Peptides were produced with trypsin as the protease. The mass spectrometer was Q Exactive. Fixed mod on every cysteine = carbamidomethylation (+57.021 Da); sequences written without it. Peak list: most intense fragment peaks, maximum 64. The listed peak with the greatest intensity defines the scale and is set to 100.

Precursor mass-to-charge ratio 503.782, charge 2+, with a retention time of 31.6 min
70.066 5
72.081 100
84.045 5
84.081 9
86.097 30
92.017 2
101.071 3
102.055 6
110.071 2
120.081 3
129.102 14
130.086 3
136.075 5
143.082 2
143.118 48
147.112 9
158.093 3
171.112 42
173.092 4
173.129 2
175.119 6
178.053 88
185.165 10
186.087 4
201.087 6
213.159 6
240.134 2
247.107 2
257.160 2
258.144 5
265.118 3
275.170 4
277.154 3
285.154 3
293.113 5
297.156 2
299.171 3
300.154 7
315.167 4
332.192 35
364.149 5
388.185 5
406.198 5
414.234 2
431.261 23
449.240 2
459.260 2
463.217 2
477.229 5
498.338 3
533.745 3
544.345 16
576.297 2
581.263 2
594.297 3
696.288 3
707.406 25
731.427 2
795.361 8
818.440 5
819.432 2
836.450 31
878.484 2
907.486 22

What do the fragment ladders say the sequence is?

The precursor at m/z 503.782 with charge 2+ has a neutral mass of 1005.549 Da.

y ladder from the C-terminus, baseline water + proton = 19.018:
y1 147.112: +128.094 = K
y2 275.170: +128.058 = Q
y3 332.192: +57.022 = G
y4 431.261: +99.069 = V
y5 544.345: +113.084 = L/I
y6 707.406: +163.061 = Y
y7 836.450: +129.044 = E
y8 907.486: +71.036 = A
Final y -> MH+: 99.07 = V

b series, N-terminal end first, starting from the mass of a proton (1.007):
b2 171.112: +170.105 = perhaps A + V, or G + L/I (order unknown)
b3 300.154: +129.042 = E
b4 463.217: +163.063 = Y
b5 576.297: +113.080 = L/I

VAEYLVGQK matches; calculated mass 1005.549 Da. These steps cannot tell L from I.

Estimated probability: 0.99
Fragment annotation:
- 72.08: Imm-V
- 84.05: Imm-E-18
- 84.08: Imm-K-17
- 86.10: Imm-L/I
- 101.07: Imm-Q
- 102.06: Imm-E
- 129.10: y1-18
- 130.09: y1-17
- 136.08: Imm-Y
- 143.12: a2
- 147.11: y1
- 158.09: internal GQ-28
- 171.11: b2
- 173.09: internal AE-28
- 185.17: internal LV-28
- 186.09: internal GQ
- 201.09: internal AE
- 213.16: internal LV
- 257.16: y2-18
- 258.14: y2-17
- 265.12: internal EY-28
- 275.17: y2
- 277.15: internal YL
- 285.15: internal VGQ
- 293.11: internal EY
- 300.15: b3
- 315.17: y3-17
- 332.19: y3
- 364.15: internal AEY
- 388.19: internal EYL-18
- 406.20: internal EYL
- 414.23: y4-17
- 431.26: y4
- 463.22: b4
- 544.35: y5
- 576.30: b5
- 707.41: y6
- 818.44: y7-18
- 836.45: y7
- 907.49: y8